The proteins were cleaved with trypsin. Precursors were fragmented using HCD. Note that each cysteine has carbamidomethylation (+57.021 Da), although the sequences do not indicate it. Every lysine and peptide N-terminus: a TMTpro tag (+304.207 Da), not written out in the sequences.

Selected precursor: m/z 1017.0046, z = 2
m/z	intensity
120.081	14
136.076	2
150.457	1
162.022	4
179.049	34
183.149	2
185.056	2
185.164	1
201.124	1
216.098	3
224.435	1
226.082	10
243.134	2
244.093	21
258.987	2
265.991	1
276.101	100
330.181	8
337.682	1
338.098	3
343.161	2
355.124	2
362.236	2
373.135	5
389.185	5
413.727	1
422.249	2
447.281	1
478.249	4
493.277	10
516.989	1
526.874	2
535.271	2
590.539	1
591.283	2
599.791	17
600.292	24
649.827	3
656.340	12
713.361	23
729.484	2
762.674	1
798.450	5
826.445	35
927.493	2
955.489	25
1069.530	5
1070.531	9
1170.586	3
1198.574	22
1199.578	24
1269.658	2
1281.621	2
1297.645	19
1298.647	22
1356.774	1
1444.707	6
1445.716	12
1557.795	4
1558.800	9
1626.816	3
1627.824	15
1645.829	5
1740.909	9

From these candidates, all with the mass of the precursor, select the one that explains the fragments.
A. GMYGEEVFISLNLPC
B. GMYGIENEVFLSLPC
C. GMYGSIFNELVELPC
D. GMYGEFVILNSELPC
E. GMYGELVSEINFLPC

(B)
How many b and y ions match? 8 for A, 14 for B, 7 for C, 7 for D and 8 for E.

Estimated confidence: very high
Peak labels: Imm-F = 120.08, Imm-Y = 136.08, y1 = 179.05, internal LS = 201.12, internal EN-CO = 216.10, internal EN-H2O = 226.08, internal IE = 243.13, internal EN = 244.09, y2 = 276.10, internal NEV = 343.16, internal ENE-H2O = 355.12, b1 = 362.24, internal ENE = 373.14, y3 = 389.19, b2 = 493.28, b3 = 656.34, b4 = 713.36, a5 = 798.45, b5 = 826.45, a6 = 927.49, b6 = 955.49, b7 = 1069.53, a8 = 1170.59, b8 = 1198.57, b8 isotope = 1199.58, b9 = 1297.65, b9 isotope = 1298.65, b10 = 1444.71, b11 = 1557.80, b12-H2O = 1626.82